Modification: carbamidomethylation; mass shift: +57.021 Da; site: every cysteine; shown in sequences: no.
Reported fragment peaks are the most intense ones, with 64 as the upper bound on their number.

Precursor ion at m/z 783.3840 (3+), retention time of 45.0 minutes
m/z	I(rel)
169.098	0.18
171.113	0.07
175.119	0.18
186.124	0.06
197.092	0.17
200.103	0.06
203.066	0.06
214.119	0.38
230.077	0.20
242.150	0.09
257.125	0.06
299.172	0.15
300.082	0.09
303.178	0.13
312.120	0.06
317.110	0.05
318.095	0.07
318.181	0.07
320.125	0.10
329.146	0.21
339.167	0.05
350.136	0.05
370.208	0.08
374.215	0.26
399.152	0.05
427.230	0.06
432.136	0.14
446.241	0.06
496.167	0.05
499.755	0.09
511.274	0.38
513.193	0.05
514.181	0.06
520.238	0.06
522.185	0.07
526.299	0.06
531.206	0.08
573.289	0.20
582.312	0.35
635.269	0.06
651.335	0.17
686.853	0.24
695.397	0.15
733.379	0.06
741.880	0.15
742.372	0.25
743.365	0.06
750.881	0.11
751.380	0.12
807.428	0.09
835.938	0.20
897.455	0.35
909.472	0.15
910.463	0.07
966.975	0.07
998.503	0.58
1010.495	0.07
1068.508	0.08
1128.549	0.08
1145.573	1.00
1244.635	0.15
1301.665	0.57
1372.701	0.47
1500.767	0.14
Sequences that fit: {"VNDSDFGLQAGVFTDSLAHAQR": "99%"}
Modifications: none; Calculated mass: 2347.1193 Da; Intensity explained: 91%; Bond coverage: 19 of 21; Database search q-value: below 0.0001; Precursor neutral mass: 2347.130 Da
Annotated peaks: 1145.57: y10+, 998.50: y9+, 1301.67: y12+, 1372.70: y13+, 214.12: b2+, 511.27: y4+, 582.31: y5+, 897.46: y8+, 374.22: y3+, 742.37: y14-NH3++, 686.85: y13++, 329.15: b3+, 573.29: y10++, 230.08: int(ND), 835.94: y16++, 175.12: y1+, 651.34: y12++, 197.09: b2-NH3+, 909.47: y17++, 299.17: int(GLQ), 1244.64: y11+, 741.88: y14-H2O++, 695.40: y6+, 432.14: int(NDSD), 1500.77: y14+, 303.18: y2+, 751.38: y14++ iso1, 750.88: y14++, 320.13: int(DFG), 499.76: y9++, 242.15: int(LQ), 300.08: int(DSD-H2O), 807.43: y15++, 1128.55: y10-NH3+, 531.21: b5+, 370.21: int(GLQA), 318.10: int(DSD), 171.11: int(GL), 1010.50: y19++, 318.18: int(FGL), 966.98: y18++, 312.12: b3-NH3+, 186.12: a2+, 514.18: b5-NH3+, 257.13: int(QAG), 200.10: int(QA), 446.24: int(FGLQ), 203.07: int(DS), 317.11: int(NDS), 513.19: b5-H2O+, 350.14: int(SDF), 399.15: b4-NH3+

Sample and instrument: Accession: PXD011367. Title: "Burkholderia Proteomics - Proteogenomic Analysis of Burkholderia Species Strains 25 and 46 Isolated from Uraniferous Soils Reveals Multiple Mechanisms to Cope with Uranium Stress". The sample derives from Burkholderia sp. H5.7(2011). Sample conditions: strain: SRS-46; genome: SAMN08567954; material: cells; treatment: untreated (no uranium); dose: 0 µM uranium; time: 1 day; medium: 4 M medium with 0.04% yeast extract. The protein sample was treated with trypsin for digestion. Spectra were acquired on Q Exactive.